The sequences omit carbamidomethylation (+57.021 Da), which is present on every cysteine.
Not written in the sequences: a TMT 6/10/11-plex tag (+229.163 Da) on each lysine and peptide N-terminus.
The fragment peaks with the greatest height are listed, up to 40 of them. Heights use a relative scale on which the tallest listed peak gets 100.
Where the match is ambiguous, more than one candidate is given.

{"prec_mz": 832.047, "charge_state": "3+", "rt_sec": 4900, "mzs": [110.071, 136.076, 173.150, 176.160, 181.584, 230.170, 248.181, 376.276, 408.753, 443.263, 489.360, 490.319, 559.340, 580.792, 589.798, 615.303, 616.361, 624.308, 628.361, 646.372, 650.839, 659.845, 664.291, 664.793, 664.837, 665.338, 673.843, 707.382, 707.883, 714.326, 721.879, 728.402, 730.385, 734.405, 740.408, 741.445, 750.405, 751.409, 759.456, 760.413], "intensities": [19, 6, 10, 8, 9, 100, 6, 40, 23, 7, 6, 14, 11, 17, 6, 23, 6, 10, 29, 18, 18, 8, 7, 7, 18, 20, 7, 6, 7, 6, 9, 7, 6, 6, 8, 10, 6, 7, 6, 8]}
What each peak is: 376.276 y1, 490.319 y2, 408.753 b3(2+), 559.340 y3-98, 646.372 y4-98, 759.456 y5-98, 443.263 b4-98(2+), 580.792 b6-98(2+), 664.291 b7-98(2+), 230.170 tag ion, 664.793 b7-98(2+) M+1
What it could be: {"KNDS[+79.9663]CDS[+79.9663]VIISS[+79.9663]NK": "80%", "KNDS[+79.9663]CDS[+79.9663]VIIS[+79.9663]SNK": "10%", "KNDS[+79.9663]CDSVIIS[+79.9663]S[+79.9663]NK": "5%"}
Protein match: Uncharacterized protein (PF3D7_1134300, Q8II21)
Species: Plasmodium falciparum
Measured neutral mass: 2493.119 Da

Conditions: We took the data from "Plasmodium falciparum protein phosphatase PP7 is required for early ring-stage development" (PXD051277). Origin (species): Plasmodium falciparum 3D7. Sample details: strain: 3D7 DiCre PP7-HA:loxP; material: schizonts (saponin-lysed parasite pellet); medium: RPMI 1640 with Albumax II in human erythrocytes; extract: SMOAC phosphopeptide enrichment, basic reversed-phase fractionation; tmt channels: vehicle (DMSO) vs rapamycin-induced PP7 disruption, 5 each; fraction: fraction 4. Digestion protease: trypsin. The mass spectrometer used was Orbitrap Eclipse, with HCD as the fragmentation method.